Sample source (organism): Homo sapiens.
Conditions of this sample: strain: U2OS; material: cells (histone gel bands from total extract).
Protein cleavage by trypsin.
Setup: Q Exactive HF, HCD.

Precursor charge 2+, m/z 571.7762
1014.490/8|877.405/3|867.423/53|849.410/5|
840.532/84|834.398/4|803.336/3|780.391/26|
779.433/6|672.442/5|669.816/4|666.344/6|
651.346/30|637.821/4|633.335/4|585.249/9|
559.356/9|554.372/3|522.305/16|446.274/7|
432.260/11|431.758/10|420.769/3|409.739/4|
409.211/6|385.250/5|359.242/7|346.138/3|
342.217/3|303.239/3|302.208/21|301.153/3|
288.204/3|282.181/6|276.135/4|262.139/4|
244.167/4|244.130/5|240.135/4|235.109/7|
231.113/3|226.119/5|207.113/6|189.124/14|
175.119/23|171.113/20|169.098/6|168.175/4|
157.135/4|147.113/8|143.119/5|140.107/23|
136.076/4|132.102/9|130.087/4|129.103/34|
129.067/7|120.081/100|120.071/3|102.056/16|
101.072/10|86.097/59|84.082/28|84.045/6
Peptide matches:
* GAFSEEYK(+56.03)R	90%
Molecular formula: C51H75N13O17
Theoretical neutral mass: 1141.5404 Da
Mass error: -2.2 ppm
Cleavages seen: 7 of 8
From protein: 2',3'-cyclic-nucleotide 3'-phosphodiesterase (CNP, P09543)
Taxon: Homo sapiens
Matched peaks:
1014.490/8 [y7]|877.405/3 [unassigned]|867.423/53 [y6]|849.410/5 [y6-H2O]|
840.532/84 [unassigned]|834.398/4 [unassigned]|803.336/3 [unassigned]|780.391/26 [y5]|
779.433/6 [unassigned]|672.442/5 [unassigned]|669.816/4 [unassigned]|666.344/6 [unassigned]|
651.346/30 [y4]|637.821/4 [unassigned]|633.335/4 [y4-H2O]|585.249/9 [unassigned]|
559.356/9 [unassigned]|554.372/3 [unassigned]|522.305/16 [y3]|446.274/7 [unassigned]|
432.260/11 [unassigned]|431.758/10 [unassigned]|420.769/3 [unassigned]|409.739/4 [unassigned]|
409.211/6 [unassigned]|385.250/5 [unassigned]|359.242/7 [y2]|346.138/3 [unassigned]|
342.217/3 [y2-NH3]|303.239/3 [unassigned]|302.208/21 [unassigned]|301.153/3 [unassigned]|
288.204/3 [unassigned]|282.181/6 [unassigned]|276.135/4 [b3]|262.139/4 [unassigned]|
244.167/4 [unassigned]|244.130/5 [unassigned]|240.135/4 [unassigned]|235.109/7 [unassigned]|
231.113/3 [unassigned]|226.119/5 [unassigned]|207.113/6 [unassigned]|189.124/14 [unassigned]|
175.119/23 [y1]|171.113/20 [unassigned]|169.098/6 [unassigned]|168.175/4 [unassigned]|
157.135/4 [unassigned]|147.113/8 [unassigned]|143.119/5 [unassigned]|140.107/23 [unassigned]|
136.076/4 [immonium Y]|132.102/9 [unassigned]|130.087/4 [unassigned]|129.103/34 [unassigned]|
129.067/7 [b2]|120.081/100 [immonium F]|120.071/3 [unassigned]|102.056/16 [immonium E]|
101.072/10 [a2]|86.097/59 [unassigned]|84.082/28 [unassigned]|84.045/6 [immonium E-H2O]